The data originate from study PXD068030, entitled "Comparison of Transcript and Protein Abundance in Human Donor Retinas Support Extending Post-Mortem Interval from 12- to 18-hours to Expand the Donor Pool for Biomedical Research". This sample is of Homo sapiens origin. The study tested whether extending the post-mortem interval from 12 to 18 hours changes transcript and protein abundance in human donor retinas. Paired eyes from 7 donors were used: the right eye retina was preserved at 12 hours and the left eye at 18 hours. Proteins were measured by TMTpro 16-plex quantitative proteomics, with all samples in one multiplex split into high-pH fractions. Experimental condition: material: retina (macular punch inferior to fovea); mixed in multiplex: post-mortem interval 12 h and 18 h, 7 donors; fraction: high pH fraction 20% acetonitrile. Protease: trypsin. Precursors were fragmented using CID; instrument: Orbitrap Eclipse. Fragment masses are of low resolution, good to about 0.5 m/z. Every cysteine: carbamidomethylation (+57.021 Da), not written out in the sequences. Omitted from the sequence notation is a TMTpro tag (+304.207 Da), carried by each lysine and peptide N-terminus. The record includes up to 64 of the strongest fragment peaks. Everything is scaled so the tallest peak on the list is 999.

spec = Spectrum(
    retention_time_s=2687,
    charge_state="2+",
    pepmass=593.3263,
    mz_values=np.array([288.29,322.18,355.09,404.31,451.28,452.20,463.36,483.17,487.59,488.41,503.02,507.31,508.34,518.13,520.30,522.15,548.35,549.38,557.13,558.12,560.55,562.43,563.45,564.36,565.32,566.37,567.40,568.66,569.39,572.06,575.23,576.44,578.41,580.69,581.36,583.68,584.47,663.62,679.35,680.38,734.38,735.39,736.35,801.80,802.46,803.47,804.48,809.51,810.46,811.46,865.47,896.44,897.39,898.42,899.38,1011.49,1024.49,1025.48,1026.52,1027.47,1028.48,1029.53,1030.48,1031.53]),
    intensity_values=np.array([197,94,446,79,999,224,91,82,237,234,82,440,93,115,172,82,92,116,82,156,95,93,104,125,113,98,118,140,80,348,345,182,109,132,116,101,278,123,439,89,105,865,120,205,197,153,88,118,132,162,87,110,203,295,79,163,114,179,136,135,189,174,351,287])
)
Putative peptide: SDLDYIR
P(correct): 95%
Mods: only the fixed ones; Molecular formula: C46[13C]7H85N11[15N]2O17; Bonds covered: 4 of 6; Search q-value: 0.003; Protein: A-kinase anchor protein 9 (AKAP9, Q99996); Precursor neutral mass: 1184.638 Da; Order taken from the database: S1-D2, L3-D4
Fragment annotation: 288.29 [y2 +IR], 451.28 [y3 +Y], 679.35 [y5 +LD], 507.31 [b2 +SD], 735.39 [b4 +LD], 898.42 [b5 +Y], 1011.49 [b6 +I], 584.47 [precursor-H2O 2+], 452.20 [y3 iso1], 508.34 [b2 iso1], 680.38 [y5 iso1], 736.35 [b4 iso1], 899.38 [b5 iso1]